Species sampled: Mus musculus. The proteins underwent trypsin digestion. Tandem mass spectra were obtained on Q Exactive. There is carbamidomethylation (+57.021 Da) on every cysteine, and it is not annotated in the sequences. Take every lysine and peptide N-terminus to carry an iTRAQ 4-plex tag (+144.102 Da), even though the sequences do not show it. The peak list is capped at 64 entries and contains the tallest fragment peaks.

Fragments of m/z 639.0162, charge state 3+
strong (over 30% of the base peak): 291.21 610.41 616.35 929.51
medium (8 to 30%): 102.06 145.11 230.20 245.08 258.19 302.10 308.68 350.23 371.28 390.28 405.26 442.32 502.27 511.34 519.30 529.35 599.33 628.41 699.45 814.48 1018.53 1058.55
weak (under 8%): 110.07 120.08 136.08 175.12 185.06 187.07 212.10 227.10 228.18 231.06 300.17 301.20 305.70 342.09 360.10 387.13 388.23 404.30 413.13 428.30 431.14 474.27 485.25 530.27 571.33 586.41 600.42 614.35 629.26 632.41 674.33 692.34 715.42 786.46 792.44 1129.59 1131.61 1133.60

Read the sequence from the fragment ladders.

The precursor m/z of 639.0162 at charge 3+ translates to a neutral mass of 1914.027 Da.

The y ladder begins at 19.018 (water plus a proton) and is read from the C-terminus:
y1 291.21: +272.19 = K(+144.10)
y2 405.26: +114.05 = N
y3 519.30: +114.04 = N
y4 616.35: +97.05 = P
y5 715.42: +99.07 = V
y6 786.46: +71.04 = A
From the final y ion to the full peptide (MH+): 1128.57 = an unresolved gap

From a start of one proton (1.007), the b ions read from the N-terminal end:
b1 258.19: +257.18 = L/I with the terminal +144.10
b2 371.28: +113.09 = L/I
b3 442.32: +71.04 = A
b4 529.35: +87.03 = S
b5 628.41: +99.06 = V
b6 699.45: +71.04 = A
b7 814.48: +115.03 = D
b8 929.51: +115.03 = D
b9 1058.55: +129.04 = E
b10 1129.59: +71.04 = A

With a calculated mass of 1914.030 Da, LIASVADDEAAVPNNK is the matched peptide. The ladders do not distinguish L from I.

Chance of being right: 99%
Ion assignments: 616.35 [y4], 610.41 [b5-H2O], 291.21 [y1], 929.51 [b8], 145.11 [cleaved tag], 442.32 [b3], 529.35 [b4], 511.34 [b4-H2O], 628.41 [b5], 519.30 [y3], 699.45 [b6], 814.48 [b7], 405.26 [y2], 258.19 [b1], 245.08 [int. DE], 308.68 [y4++], 371.28 [b2], 302.10 [int. ADD], 1058.55 [b9], 599.33 [y4-NH3], 102.06 [imm. E], 230.20 [a1], 502.27 [y3-NH3], 360.10 [int. DDE], 715.42 [y5], 231.06 [int. DD], 212.10 [int. PN], 187.07 [int. AD], 388.23 [y2-NH3], 1129.59 [b10], 786.46 [y6], 300.17 [y4-NH3++], 431.14 [int. ADDE], 342.09 [int. DDE-H2O], 600.42 [a5]